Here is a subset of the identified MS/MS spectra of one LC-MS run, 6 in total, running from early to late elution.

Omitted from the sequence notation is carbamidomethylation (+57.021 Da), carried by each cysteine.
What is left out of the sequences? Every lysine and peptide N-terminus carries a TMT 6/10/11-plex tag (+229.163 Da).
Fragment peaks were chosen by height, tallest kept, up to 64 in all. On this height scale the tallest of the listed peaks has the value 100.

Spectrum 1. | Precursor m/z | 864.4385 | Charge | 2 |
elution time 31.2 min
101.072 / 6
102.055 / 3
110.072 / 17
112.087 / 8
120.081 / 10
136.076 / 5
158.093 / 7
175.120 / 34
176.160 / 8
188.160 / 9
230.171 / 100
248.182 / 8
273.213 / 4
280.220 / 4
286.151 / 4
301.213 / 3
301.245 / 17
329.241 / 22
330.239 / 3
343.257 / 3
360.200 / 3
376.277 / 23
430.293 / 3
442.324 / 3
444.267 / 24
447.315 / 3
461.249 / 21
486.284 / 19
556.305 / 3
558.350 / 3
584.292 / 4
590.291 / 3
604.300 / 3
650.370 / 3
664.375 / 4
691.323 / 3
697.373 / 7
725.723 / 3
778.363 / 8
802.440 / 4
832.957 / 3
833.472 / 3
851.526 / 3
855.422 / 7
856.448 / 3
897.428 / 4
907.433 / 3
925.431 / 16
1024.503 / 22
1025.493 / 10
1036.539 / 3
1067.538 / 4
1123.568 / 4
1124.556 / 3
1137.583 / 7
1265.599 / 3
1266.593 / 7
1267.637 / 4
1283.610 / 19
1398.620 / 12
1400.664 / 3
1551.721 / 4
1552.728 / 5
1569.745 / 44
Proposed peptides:
* VDCSSFVIESAQR with an M+1 precursor | very high
Modifications: only the fixed ones
Molecular formula: C70[13C]4H120N19[15N]O25S
Identified fragments: 230.171 cleaved tag, 175.120 y1, 444.267 b2, 329.241 b1, 1024.503 b7, 461.249 y4, 1283.610 y11, 301.245 a1, 925.431 b6, 1398.620 y12, 120.081 imm(F), 778.363 b5, 112.087 imm(R-NH3), 855.422 p-NH3++, 1266.593 y11-NH3, 1137.583 b8, 158.093 y1-NH3, 101.072 imm(Q), 1552.728 b12, 1123.568 y10, 802.440 y7, 286.151 y2-NH3, 590.291 y5, 691.323 b4, 1036.539 y9, 604.300 b3, 907.433 b6-H2O, 102.055 imm(E), 1265.599 y11-H2O

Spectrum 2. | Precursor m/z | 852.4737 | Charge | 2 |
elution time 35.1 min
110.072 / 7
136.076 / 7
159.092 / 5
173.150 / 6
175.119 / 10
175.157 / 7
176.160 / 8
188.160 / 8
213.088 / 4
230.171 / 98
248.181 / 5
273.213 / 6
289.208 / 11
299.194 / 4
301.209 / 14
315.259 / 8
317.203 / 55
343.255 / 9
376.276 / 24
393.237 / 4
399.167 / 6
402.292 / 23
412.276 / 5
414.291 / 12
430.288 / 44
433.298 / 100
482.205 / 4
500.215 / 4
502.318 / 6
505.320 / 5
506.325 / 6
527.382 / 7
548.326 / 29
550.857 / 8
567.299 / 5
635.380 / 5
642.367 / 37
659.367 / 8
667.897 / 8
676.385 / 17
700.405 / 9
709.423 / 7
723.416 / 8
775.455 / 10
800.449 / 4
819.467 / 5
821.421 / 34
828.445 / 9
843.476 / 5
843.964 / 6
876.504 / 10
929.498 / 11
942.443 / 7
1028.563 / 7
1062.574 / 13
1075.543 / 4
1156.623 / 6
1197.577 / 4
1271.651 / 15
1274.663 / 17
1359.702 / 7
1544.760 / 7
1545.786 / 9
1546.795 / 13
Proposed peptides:
* SLPDWTVQN[Deamidated]GK | very high
Modifications: deamidation on N9
Molecular formula: C71[13C]8H124N16[15N]2O23
Identified fragments: 433.298 y2, 230.171 cleaved tag, 317.203 b1, 430.288 b2, 642.367 b4, 548.326 y3, 376.276 y1, 402.292 a2, 1274.663 y9, 676.385 y4, 1271.651 b9, 1062.574 y7, 929.498 b6, 289.208 a1, 775.455 y5, 876.504 y6, 828.445 b5, 1028.563 b7, 1156.623 b8, 843.964 p-NH3++, 399.167 int. PDW, 412.276 b2-H2O, 159.092 imm(W), 843.476 p-H2O++, 213.088 int. PD, 800.449 a5, 500.215 int. PDWT

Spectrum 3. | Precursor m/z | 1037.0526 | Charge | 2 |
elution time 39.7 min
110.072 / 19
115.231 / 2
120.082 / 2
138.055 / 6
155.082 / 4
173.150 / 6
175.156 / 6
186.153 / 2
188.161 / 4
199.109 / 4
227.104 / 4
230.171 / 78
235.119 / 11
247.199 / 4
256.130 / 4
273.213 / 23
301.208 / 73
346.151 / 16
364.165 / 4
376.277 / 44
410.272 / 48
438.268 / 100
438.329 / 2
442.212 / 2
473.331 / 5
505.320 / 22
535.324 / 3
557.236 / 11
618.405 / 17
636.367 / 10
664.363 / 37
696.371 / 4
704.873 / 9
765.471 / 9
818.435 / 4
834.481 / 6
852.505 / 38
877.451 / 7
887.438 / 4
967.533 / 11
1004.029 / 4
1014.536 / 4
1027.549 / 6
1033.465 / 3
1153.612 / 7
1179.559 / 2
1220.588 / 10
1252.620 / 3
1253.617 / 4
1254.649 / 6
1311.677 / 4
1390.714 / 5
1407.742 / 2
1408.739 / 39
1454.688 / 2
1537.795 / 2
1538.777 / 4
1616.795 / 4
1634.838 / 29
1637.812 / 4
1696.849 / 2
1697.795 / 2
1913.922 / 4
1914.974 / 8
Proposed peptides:
* AHPEPGTWDSFLEK with an M+1 precursor | very high
Modifications: only the fixed ones
Molecular formula: C90[13C]8H144N20[15N]2O27
Identified fragments: 438.268 b2, 230.171 cleaved tag, 301.208 b1, 410.272 a2, 376.277 y1, 1408.739 y10, 852.505 y5, 664.363 b4, 1634.838 y12, 273.213 a1, 505.320 y2, 110.072 imm(H), 618.405 y3, 346.151 int. HPE-H2O, 235.119 int. HP, 557.236 int. PGTWD, 967.533 y6, 1220.588 b9, 636.367 a4, 704.873 y10++, 765.471 y4, 1153.612 y7, 877.451 y13-H2O++, 1254.649 y8, 1027.549 p-H2O++, 1390.714 y10-H2O, 1311.677 y9, 818.435 b6, 256.130 int. PGT, 364.165 int. HPE, 155.082 int. PG, 227.104 int. PE, 199.109 int. PE-CO, 535.324 b3, 120.082 imm(F), 1537.795 y11, 1454.688 b11, 442.212 int. PGTW

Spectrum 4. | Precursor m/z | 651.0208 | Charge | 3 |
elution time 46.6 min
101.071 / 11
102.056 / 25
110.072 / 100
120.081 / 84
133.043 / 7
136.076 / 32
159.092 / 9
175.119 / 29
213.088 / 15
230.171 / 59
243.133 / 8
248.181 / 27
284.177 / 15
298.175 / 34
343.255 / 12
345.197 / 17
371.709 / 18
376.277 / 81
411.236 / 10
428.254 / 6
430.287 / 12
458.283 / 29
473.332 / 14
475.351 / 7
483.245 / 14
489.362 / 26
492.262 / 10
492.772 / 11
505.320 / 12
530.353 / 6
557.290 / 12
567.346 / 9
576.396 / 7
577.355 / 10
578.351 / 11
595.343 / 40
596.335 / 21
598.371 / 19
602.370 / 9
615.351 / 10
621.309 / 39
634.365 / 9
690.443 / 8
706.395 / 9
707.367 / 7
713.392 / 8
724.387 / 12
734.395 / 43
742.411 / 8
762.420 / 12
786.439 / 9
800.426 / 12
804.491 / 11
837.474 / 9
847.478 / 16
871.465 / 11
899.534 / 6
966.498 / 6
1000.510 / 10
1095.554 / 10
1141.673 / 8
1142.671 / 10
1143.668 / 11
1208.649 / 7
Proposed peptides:
* DLHFLEELQLGHNR with an M+1 precursor | very high
Modifications: only the fixed ones
Molecular formula: C84[13C]4H137N24[15N]O25
Identified fragments: 110.072 imm(H), 120.081 imm(F), 230.171 cleaved tag, 734.395 b10++, 595.343 b3, 298.175 b3++, 175.119 y1, 458.283 b2, 102.056 imm(E), 596.335 y5, 371.709 b4++, 345.197 b1, 483.245 y4, 557.290 b7++, 724.387 y6, 430.287 a2, 492.772 b6++, 101.071 imm(Q), 1095.554 y9, 567.346 a3, 837.474 y7, 742.411 b4, 243.133 int. LE, 1208.649 y10, 707.367 y6-NH3, 966.498 y8, 428.254 b5++

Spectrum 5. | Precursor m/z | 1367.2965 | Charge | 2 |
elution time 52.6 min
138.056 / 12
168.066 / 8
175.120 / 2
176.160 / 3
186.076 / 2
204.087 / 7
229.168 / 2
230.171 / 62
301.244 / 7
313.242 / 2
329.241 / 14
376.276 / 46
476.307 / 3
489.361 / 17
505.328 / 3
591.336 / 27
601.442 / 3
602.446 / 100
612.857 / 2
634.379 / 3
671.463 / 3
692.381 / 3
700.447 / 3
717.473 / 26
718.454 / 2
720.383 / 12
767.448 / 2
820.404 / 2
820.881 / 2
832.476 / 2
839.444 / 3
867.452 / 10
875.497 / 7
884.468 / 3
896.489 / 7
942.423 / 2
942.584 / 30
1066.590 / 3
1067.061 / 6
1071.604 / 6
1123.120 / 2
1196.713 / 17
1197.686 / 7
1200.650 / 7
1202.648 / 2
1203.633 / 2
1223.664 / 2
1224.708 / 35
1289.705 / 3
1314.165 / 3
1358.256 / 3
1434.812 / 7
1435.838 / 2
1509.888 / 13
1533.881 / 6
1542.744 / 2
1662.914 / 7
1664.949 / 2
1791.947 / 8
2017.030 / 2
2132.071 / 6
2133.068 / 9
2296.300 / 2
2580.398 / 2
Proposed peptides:
* VFDEFKPLVEEPQN[Deamidated]LIK | very high
Modifications: deamidation on N14
Molecular formula: C120[13C]12H208N23[15N]3O35
Identified fragments: 602.446 y3, 230.171 cleaved tag, 376.276 y1, 1224.708 b6, 942.584 y6, 591.336 b3, 717.473 y4, 489.361 y2, 1196.713 a6, 329.241 b1, 1509.888 y11, 720.383 b4, 867.452 b5, 896.489 b11++, 1200.650 y8, 1434.812 b8, 301.244 a1, 1533.881 b9, 1071.604 y7, 692.381 a4, 476.307 b2, 1066.590 b14++, 634.379 int. EFK, 1358.256 p-H2O++, 700.447 y4-NH3, 767.448 b9++, 1123.120 b15++

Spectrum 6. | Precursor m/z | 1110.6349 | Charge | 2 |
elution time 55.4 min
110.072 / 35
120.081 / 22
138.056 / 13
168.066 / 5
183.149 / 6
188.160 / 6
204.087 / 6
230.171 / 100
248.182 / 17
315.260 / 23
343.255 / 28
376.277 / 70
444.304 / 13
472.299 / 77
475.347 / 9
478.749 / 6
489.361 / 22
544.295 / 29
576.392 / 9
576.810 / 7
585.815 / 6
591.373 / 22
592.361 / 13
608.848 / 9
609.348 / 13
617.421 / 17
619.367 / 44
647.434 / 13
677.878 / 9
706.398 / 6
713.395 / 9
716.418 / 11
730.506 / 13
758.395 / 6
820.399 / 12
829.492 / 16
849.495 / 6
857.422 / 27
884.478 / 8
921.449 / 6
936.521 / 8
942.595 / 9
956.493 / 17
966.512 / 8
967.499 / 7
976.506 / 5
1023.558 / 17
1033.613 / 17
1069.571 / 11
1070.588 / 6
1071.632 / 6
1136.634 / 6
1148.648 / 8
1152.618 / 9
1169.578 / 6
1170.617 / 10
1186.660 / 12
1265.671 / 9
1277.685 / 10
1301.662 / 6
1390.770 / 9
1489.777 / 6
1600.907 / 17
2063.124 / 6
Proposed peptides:
* IEFPILEDSSELQLK with an M+1 precursor | very high
Modifications: only the fixed ones
Molecular formula: C96[13C]8H169N19[15N]2O31
Identified fragments: 230.171 cleaved tag, 472.299 b2, 376.277 y1, 619.367 b3, 343.255 b1, 315.260 a1, 489.361 y2, 591.373 a3, 120.081 imm(F), 1600.907 y12, 617.421 y3, 1033.613 y7, 730.506 y4, 444.304 a2, 1186.660 b8, 716.418 b4, 1277.685 y9, 1390.770 y10, 942.595 b6, 1148.648 y8, 1071.632 b7, 1489.777 b11

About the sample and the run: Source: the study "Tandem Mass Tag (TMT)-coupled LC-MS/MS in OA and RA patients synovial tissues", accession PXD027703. The sample was obtained from Homo sapiens. Sample conditions: run type: fraction series; material: synovial tissue; mixed groups: rheumatoid arthritis pools and osteoarthritis pools; extract: high pH reversed-phase peptide fraction. Protein cleavage by trypsin. The fragmentation method was HCD, and the measurements were made on Q Exactive.